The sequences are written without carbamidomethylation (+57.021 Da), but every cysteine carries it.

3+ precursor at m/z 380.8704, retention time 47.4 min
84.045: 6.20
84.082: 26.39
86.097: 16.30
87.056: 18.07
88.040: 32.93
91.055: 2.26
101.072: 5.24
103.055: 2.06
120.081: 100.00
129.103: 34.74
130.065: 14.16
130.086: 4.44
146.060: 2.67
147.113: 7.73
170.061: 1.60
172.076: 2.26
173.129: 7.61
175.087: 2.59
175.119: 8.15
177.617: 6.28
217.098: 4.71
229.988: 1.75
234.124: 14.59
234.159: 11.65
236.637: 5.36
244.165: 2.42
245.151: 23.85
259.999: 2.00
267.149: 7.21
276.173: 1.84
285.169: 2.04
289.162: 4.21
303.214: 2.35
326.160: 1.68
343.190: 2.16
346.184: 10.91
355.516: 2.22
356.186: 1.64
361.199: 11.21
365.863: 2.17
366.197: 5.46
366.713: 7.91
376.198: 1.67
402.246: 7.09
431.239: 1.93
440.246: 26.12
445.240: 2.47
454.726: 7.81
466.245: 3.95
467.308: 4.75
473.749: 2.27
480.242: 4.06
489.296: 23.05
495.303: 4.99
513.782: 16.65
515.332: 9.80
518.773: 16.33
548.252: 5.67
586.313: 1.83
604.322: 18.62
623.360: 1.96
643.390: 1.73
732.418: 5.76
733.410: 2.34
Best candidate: NFFKDWRK - 99%
PTMs: none
Intensity explained: 63%
Backbone bonds with an ion: 7 of 7
Species: Homo sapiens
Observed mass: 1139.589 Da
Order taken from the database: none
Labelled peaks: immonium K-NH3 (84.082), a1 (87.056), immonium D (88.040), immonium F (120.081), y1-H2O (129.103), y1-NH3 (130.086), y1 (147.113), a2 (234.124), y3-NH3++ (236.637), y3++ (245.151), int(FK) (276.173), y2 (303.214), int(WR) (343.190), y5++ (366.713), y6-H2O++ (431.239), y6++ (440.246), y3 (489.296), y7++ (513.782), y4-H2O (586.313), y4 (604.322), y5 (732.418)

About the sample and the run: The biological material was derived from Homo sapiens. For digestion, trypsin was used. Fragmentation type: HCD.